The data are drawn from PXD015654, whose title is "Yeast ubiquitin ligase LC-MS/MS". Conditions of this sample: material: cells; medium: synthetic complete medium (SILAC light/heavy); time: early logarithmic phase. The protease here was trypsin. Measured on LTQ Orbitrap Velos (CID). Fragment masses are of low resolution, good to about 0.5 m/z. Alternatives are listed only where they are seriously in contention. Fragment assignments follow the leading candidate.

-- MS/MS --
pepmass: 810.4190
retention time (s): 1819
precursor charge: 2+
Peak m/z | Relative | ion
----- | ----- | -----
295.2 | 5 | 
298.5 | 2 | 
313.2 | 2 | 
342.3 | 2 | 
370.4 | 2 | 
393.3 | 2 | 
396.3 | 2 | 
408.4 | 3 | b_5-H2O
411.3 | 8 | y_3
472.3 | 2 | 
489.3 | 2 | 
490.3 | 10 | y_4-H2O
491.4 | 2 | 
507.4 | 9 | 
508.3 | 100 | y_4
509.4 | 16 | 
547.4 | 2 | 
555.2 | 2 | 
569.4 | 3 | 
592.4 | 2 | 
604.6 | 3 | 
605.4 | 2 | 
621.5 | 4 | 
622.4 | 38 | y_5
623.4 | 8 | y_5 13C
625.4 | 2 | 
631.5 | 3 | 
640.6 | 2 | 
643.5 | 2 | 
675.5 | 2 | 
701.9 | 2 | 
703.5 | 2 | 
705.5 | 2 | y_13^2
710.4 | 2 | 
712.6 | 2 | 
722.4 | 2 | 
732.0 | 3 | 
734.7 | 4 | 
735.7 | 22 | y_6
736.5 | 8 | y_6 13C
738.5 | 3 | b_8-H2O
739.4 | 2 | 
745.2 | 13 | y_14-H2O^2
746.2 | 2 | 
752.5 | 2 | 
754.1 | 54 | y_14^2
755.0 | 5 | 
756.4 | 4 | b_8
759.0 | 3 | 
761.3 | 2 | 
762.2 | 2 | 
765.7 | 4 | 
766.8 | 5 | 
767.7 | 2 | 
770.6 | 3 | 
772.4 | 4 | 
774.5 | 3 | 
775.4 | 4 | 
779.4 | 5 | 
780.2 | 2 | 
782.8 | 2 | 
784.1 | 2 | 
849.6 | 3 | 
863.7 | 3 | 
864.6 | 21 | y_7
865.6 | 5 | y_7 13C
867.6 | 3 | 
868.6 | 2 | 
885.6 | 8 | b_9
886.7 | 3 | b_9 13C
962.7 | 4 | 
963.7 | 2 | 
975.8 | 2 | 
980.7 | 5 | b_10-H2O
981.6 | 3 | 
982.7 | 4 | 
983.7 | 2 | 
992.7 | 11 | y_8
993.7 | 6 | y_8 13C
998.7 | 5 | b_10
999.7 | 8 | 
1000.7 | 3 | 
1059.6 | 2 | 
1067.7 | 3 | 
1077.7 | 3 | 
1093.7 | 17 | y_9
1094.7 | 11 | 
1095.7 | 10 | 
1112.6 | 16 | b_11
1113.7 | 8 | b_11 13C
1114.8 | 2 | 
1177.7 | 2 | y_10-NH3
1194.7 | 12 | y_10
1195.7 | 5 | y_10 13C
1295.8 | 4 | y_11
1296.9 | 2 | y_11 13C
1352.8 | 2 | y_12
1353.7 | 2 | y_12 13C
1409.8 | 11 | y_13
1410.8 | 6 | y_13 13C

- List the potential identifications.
  * LPGGTTTQEINPPER[+10.0083] (confidence 99%)

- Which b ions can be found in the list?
  b8, b9, b10 and b11.